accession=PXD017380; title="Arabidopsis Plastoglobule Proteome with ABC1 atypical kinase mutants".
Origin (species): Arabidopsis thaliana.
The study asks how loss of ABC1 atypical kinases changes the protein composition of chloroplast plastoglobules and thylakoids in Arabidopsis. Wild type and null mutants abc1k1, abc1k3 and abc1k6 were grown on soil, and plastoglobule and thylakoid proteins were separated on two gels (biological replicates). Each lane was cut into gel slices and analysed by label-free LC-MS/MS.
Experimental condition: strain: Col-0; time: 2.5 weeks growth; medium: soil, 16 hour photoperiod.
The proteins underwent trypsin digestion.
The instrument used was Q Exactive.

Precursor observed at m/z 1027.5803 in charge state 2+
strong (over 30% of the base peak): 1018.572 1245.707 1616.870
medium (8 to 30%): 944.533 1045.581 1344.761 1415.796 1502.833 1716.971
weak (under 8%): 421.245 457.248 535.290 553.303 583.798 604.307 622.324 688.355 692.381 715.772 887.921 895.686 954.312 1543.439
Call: QPIVNSAVSLTGFALVGGPAR, 90%
Elemental formula: C92H152N26O27
Monoisotopic mass: 2053.1320 Da
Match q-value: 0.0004
Precursor neutral mass: 2053.146 Da
Order not shown by the fragments: Q1-V4, S9-L10, G12-V16, G17-R21
Fragment matches: 457.248: y5, 944.533: y10, 1045.581: y11 +T, 1245.707: y13 +SL, 1344.761: y14 +V, 1415.796: y15 +A, 1502.833: y16 +S, 1616.870: y17 +N, 421.245: b4-NH3, 535.290: b5-NH3, 622.324: b6-NH3, 692.381: b7-H2O, 1018.572: precursor-H2O 2+